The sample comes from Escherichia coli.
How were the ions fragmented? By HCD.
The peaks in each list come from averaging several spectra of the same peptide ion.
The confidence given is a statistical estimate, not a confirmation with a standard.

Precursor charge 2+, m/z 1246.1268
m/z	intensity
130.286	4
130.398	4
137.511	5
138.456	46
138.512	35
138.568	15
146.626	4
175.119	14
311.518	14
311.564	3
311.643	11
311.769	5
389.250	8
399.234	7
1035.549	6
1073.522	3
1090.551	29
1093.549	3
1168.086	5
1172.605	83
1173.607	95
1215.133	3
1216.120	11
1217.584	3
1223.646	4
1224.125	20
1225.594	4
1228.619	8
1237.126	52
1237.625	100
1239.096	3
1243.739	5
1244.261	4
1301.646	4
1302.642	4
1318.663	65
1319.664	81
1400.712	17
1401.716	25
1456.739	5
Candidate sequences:
* RIETLFTN[Deamidated]DLDHGPYISETLR	0.90
Formula: C110H171N29O37 | Theoretical neutral mass: 2490.2391 Da | Cleavages seen: 7 of 20 | Species: Escherichia coli
Assigned peaks:
130.286	4	none
130.398	4	none
137.511	5	none
138.456	46	none
138.512	35	none
138.568	15	none
146.626	4	none
175.119	14	y1
311.518	14	none
311.564	3	none
311.643	11	none
311.769	5	none
389.250	8	y3
399.234	7	b3
1035.549	6	y9
1073.522	3	b9-H2O
1090.551	29	none
1093.549	3	none
1168.086	5	y20++
1172.605	83	y10
1173.607	95	y10 isotope
1215.133	3	none
1216.120	11	none
1217.584	3	none
1223.646	4	none
1224.125	20	none
1225.594	4	none
1228.619	8	none
1237.126	52	precursor-H2O++
1237.625	100	precursor-NH3++
1239.096	3	none
1243.739	5	none
1244.261	4	none
1301.646	4	b11-H2O
1302.642	4	b11-NH3
1318.663	65	none
1319.664	81	b11
1400.712	17	y12
1401.716	25	y12 isotope
1456.739	5	none